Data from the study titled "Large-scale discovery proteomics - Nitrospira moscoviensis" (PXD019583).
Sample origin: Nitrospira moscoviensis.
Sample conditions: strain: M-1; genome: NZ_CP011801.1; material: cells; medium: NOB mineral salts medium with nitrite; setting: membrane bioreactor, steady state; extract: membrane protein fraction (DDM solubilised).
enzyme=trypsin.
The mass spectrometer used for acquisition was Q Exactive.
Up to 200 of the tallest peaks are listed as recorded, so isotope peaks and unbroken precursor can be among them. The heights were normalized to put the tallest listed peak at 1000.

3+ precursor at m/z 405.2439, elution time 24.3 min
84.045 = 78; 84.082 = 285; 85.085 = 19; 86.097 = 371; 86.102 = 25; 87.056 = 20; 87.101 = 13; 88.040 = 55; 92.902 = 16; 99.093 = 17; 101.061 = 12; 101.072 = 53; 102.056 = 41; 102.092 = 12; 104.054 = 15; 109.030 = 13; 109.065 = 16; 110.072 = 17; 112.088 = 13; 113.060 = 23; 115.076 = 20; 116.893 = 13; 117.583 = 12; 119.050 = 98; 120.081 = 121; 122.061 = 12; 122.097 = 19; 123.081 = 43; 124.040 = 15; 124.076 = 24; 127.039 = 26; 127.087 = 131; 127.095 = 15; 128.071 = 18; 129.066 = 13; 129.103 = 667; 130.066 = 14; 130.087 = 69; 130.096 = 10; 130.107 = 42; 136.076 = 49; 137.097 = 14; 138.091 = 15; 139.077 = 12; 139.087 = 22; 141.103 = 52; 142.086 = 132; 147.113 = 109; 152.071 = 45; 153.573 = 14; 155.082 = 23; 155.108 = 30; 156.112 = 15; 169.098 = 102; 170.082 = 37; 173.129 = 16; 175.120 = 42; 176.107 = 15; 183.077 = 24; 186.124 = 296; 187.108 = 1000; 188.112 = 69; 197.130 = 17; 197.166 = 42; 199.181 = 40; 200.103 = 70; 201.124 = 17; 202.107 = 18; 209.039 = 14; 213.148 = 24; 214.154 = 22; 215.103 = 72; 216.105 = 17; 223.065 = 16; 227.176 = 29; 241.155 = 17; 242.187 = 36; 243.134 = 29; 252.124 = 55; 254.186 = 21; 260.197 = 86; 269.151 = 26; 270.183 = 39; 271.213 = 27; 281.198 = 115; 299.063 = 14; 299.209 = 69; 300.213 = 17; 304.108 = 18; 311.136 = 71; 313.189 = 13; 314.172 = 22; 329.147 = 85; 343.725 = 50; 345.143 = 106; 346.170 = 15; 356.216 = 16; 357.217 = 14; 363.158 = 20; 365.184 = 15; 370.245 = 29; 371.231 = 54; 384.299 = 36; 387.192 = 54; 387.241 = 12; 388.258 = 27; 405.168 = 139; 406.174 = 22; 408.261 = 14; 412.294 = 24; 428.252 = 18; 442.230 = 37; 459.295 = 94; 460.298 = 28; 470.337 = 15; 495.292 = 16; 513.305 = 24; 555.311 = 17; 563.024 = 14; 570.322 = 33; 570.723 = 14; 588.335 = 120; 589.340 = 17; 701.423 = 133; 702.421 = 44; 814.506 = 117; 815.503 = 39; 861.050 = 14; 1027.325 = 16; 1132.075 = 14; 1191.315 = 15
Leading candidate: DVGKLIEAQLK, secure
PTMs: none; Elemental formula: C54H96N14O17; Precursor mass error: +1.7 ppm; Cleavages seen: 8 of 10; Order taken from the database: D1-V2, G3-K4
Peak identities:
mz,ion
84.045,imm. E-H2O
84.082,imm. K-NH3
85.085,imm. K-NH3 isotope
86.097,imm. L/I
87.101,imm. L/I isotope
88.040,a_1+
101.072,imm. Q
102.056,imm. E
129.103,y_1-H2O+
130.087,y_1-NH3+
147.113,y_1+
187.108,a_2+
188.112,a_2+ isotope
215.103,b_2+
216.105,b_2+ isotope
242.187,y_2-H2O+
260.197,y_2+
299.209,GKL internal
300.213,GKL internal isotope
311.136,EAQ-H2O internal
313.189,AQL internal
314.172,IEA internal
329.147,EAQ internal
356.216,LIE internal
370.245,y_3-H2O+
371.231,y_3-NH3+
388.258,y_3+
412.294,GKLI internal
442.230,IEAQ internal
459.295,y_4+
460.298,y_4+ isotope
495.292,b_5-H2O+
513.305,b_5+
570.322,y_5-H2O+
588.335,y_5+
589.340,y_5+ isotope
701.423,y_6+
702.421,y_6+ isotope
814.506,y_7+
815.503,y_7+ isotope